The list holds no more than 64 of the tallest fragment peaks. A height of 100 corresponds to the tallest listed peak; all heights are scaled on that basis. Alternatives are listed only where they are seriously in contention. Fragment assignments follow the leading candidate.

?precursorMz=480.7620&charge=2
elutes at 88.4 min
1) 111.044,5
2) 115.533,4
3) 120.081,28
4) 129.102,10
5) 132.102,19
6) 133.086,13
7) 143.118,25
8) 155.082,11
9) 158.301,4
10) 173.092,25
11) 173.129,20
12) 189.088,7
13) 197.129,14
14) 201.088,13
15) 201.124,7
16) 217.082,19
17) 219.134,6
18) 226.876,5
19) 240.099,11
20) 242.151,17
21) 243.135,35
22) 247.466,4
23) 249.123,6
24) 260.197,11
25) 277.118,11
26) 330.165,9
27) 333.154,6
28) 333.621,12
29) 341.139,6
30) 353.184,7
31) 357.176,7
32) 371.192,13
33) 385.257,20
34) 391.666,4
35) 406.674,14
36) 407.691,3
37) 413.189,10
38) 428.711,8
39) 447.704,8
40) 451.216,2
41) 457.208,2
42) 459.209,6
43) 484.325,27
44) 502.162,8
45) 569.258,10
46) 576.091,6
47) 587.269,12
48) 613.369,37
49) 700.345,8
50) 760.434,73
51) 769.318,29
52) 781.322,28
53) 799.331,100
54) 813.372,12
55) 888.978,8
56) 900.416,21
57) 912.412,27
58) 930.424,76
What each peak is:
132.102 y_1 +L
385.257 y_3 +PR
484.325 y_4 +V
613.369 y_5 +E
760.434 y_6 +F
201.088 b_2 +AE
173.092 a_2
120.081 imm. F
Interpretation: AEFEVPRL
Reliability: secure
Next best: none in contention
Elemental formula: C44H69N11O13
Cleavages seen: 5 of 7
Source protein: Tyrosine-protein kinase receptor Tie-1 (TIE1, P35590)
Position in protein: 409-416
Species: Homo sapiens
Neutral mass: 959.509 Da

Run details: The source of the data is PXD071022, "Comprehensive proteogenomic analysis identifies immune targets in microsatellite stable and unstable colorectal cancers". The sample derives from Homo sapiens. Conditions of this sample: material: primary tumor tissue (colon); clinical group: colorectal adenocarcinoma; extract: HLA class I peptides (W6/32 immunoprecipitation). Was there a digestion step? No, the peptides were measured without protease treatment. The mass spectrometer used for acquisition was Orbitrap Ascend.